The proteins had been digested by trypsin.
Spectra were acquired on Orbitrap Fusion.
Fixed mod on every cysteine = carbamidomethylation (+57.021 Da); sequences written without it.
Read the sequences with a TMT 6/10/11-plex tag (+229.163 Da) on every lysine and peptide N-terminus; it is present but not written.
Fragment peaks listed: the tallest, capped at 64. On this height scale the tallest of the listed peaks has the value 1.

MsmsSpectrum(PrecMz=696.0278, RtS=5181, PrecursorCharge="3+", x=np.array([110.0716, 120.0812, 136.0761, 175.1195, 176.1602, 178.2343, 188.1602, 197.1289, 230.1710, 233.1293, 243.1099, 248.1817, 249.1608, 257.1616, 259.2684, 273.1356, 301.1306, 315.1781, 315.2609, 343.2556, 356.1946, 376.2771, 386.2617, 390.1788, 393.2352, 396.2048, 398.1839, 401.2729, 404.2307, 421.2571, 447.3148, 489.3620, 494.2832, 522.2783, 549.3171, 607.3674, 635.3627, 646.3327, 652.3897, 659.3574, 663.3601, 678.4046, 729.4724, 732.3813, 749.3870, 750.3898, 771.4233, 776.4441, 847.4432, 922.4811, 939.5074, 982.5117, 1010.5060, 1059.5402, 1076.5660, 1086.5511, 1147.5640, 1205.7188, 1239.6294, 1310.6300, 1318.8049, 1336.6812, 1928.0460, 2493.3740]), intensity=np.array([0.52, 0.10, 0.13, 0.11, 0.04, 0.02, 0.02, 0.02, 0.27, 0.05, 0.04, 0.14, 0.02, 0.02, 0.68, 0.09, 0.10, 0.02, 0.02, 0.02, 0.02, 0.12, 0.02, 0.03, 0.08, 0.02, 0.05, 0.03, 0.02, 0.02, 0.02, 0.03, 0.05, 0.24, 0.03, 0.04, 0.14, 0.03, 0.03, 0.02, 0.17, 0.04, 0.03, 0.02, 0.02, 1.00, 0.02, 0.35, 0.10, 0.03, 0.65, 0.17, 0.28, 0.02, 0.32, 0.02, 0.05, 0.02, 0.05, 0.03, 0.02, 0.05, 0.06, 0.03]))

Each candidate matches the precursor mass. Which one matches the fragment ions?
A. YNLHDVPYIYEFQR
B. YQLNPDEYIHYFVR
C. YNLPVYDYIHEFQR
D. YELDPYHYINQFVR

D fits best. b and y ions that find a matching peak: 2 for A, 3 for B, 2 for C and 17 for D.

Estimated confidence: 99%
Explained peaks: H immonium = 110.0716, F immonium = 120.0812, Y immonium = 136.0761, y1 = 175.1195, cleaved tag = 230.1710, NQ internal = 243.1099, y2-NH3 = 257.1616, YH-CO internal = 273.1356, YH internal = 301.1306, INQ internal = 356.1946, NQF internal = 390.1788, b1 = 393.2352, PYH internal = 398.1839, y3-NH3 = 404.2307, y3 = 421.2571, a2 = 494.2832, b2 = 522.2783, y4 = 549.3171, a3 = 607.3674, b3 = 635.3627, y5-NH3 = 646.3327, y5 = 663.3601, b4-H2O = 732.3813, b4 = 750.3898, y6 = 776.4441, b5 = 847.4432, y7-NH3 = 922.4811, y7 = 939.5074, a6 = 982.5117, b6 = 1010.5060, y8-NH3 = 1059.5402, y8 = 1076.5660, b7 = 1147.5640, y9 = 1239.6294, b8 = 1310.6300, y10 = 1336.6812